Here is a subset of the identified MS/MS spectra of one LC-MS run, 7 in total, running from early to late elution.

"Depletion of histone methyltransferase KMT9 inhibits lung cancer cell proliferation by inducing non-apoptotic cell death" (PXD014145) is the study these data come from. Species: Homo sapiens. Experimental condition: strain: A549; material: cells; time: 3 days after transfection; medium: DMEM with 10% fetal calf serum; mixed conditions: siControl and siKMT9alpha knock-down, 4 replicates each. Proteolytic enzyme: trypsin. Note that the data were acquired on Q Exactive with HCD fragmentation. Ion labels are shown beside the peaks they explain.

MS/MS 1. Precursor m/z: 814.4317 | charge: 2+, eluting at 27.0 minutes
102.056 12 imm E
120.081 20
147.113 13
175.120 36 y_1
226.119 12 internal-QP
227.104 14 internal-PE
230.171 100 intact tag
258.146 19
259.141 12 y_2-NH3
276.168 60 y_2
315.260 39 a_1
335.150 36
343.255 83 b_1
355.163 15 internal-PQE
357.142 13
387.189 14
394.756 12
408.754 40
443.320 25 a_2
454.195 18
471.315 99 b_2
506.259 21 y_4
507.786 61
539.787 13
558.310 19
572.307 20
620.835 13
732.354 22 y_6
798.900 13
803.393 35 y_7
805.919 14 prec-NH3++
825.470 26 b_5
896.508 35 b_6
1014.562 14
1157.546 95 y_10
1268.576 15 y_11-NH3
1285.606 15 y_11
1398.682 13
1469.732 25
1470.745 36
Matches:
1. (+229.16)-LQPQEAPETETR 0.99
Elemental formula: C66[13C]4H115N18[15N]O25 | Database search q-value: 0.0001 | Observed mass: 1626.849 Da

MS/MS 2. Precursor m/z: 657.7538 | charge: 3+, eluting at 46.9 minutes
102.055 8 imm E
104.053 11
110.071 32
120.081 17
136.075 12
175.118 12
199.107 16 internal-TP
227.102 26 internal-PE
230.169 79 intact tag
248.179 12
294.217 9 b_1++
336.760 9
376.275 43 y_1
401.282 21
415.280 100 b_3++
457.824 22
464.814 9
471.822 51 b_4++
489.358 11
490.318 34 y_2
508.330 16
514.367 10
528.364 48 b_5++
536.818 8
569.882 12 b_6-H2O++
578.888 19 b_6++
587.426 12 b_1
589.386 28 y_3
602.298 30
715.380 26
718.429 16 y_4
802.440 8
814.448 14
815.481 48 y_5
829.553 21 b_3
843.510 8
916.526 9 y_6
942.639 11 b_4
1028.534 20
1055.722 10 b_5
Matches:
1. (+229.16)-K(+229.16)IEILTPEVNK(+229.16) 0.99
Elemental formula: C82[13C]12H162N17[15N]3O24 | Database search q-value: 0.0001 | Observed mass: 1970.240 Da
Likely interfering peptide: (+229.16)-NEEIVMPEEQTGLVR/3 at m/z 658.35, with 175.118 -> y_1; 602.298 -> b_3; 715.380 -> b_4; 802.440 -> y_7; 814.448 -> b_5; 1028.534 -> y_9

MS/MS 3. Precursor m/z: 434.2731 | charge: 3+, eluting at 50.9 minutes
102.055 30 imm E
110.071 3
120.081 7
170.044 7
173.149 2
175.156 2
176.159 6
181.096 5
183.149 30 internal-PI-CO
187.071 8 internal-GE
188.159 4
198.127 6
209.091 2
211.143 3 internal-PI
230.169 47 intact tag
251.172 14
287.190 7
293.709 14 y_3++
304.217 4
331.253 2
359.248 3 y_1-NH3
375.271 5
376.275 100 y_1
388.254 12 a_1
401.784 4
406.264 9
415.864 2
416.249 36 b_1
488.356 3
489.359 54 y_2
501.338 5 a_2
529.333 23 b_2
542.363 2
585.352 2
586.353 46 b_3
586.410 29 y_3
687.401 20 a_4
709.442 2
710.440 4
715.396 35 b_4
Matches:
1. (+229.16)-WLGEPIK(+229.16) 0.99
Elemental formula: C57[13C]8H103N11[15N]2O14 | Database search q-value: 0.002 | Observed mass: 1299.797 Da

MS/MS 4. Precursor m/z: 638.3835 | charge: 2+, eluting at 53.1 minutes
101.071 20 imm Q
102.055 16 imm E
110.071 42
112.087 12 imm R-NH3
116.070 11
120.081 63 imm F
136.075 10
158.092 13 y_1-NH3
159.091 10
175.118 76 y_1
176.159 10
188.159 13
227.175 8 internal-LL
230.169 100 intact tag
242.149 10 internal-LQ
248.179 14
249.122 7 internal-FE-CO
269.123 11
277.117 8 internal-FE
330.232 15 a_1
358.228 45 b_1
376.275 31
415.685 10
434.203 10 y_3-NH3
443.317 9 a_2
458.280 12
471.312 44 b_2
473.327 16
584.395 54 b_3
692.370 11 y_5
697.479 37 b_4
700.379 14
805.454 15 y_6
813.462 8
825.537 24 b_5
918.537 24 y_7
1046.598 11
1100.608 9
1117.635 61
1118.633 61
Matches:
1. (+229.16)-QLLLQFER 0.99
Elemental formula: C56[13C]4H99N14[15N]O15 | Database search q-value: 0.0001 | Observed mass: 1274.752 Da

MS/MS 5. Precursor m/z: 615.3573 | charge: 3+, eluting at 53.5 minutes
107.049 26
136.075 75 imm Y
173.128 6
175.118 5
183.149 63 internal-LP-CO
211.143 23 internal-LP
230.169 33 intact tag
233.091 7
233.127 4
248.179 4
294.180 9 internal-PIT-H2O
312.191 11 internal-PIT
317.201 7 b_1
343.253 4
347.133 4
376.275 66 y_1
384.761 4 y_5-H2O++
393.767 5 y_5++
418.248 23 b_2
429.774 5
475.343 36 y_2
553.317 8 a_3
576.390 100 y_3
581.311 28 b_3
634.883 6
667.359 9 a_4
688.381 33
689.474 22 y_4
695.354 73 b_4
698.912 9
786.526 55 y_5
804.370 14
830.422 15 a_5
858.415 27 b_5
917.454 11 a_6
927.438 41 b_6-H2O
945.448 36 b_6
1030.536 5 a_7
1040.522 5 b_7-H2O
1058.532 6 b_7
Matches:
1. (+229.16)-STYNYSLPITVK(+229.16) 0.99
Elemental formula: C80[13C]8H140N16[15N]2O24 | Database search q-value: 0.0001 | Observed mass: 1843.050 Da

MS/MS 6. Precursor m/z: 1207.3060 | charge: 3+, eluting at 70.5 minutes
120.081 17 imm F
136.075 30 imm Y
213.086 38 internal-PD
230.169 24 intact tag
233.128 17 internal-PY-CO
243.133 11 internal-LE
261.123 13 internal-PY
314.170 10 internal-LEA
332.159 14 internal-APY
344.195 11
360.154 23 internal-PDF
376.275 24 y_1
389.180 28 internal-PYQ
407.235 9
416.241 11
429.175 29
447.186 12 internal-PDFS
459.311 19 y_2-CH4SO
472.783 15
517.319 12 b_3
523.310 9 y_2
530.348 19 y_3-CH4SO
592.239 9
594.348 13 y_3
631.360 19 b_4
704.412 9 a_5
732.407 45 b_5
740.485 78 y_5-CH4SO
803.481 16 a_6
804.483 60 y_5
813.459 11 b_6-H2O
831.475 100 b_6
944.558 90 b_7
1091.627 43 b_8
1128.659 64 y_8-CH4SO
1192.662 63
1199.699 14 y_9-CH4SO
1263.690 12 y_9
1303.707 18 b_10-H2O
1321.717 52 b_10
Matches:
1. (+229.16)-SSLNTVIFTEPDFSYLEALAPYQPLAM(+15.99)K(+229.16) 0.90
Elemental formula: C162[13C]8H261N33[15N]2O49S | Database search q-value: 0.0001 | Observed mass: 3618.896 Da

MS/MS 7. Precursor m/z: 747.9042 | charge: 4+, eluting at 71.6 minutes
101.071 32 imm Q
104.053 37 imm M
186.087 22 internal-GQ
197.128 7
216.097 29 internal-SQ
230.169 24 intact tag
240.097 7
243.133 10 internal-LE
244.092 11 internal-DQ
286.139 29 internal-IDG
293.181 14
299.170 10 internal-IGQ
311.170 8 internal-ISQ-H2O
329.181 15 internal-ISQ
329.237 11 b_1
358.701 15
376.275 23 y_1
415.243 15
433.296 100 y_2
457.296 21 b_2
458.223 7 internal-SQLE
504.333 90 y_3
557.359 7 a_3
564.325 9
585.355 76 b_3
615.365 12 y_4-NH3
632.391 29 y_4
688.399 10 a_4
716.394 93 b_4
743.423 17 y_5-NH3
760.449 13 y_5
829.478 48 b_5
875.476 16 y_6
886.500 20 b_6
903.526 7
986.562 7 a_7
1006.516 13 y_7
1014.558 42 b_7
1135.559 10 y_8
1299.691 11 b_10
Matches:
1. (+229.16)-VQQMIGQIDGLISQLEMDQQAGK(+229.16) 0.99
Elemental formula: C122[13C]8H220N32[15N]2O41S2 | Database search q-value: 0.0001 | Observed mass: 2987.588 Da